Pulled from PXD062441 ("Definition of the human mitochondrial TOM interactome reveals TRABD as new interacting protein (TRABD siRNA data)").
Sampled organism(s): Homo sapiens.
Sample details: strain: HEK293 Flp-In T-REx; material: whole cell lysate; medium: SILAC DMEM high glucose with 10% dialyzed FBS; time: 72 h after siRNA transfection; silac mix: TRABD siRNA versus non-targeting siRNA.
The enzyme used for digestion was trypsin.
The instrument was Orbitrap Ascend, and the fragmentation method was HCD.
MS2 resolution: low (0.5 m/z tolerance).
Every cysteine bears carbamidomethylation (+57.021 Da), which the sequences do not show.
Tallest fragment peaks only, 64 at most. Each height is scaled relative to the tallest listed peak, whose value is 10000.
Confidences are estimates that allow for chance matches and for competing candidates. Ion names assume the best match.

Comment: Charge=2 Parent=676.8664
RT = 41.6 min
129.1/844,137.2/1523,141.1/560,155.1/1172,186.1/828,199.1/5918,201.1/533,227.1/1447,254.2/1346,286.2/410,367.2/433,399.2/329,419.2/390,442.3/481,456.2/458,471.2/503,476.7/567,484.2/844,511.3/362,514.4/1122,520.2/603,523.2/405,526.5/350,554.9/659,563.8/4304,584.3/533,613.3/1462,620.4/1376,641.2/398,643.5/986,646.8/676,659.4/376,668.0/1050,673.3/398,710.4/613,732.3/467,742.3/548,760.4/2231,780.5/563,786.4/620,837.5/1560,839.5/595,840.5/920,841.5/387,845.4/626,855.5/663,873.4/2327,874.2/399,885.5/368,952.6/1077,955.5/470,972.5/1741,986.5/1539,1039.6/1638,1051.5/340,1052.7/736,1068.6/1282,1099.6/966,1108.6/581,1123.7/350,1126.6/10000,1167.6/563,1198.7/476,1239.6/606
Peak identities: 155.1 = y1; 254.2 = y2; 367.2 = y3; 514.4 = y4; 643.5 = y5; 780.5 = y6; 837.5 = y7; 419.2 = y7^2; 952.6 = y8; 1039.6 = y9; 520.2 = y9^2; 1126.6 = y10; 563.8 = y10^2; 1239.6 = y11; 620.4 = y11^2; 227.1 = b2; 710.4 = b7; 839.5 = b8; 986.5 = b9; 1099.6 = b10; 1198.7 = b11; 137.2 = y1-H2O; 1108.6 = y10-H2O; 199.1 = a2; 286.2 = a3; 668.0 = precursor-H2O^2
Hits:
1. LISSDGHEFIVK(+8.01) 0.99
Modifications: a heavy SILAC label on K12
Formula: C55[13C]6H97N13[15N]2O19
Mass error: -3.3 ppm
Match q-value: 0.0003
Neutral mass: 1351.718 Da
Stretches of unproven order: none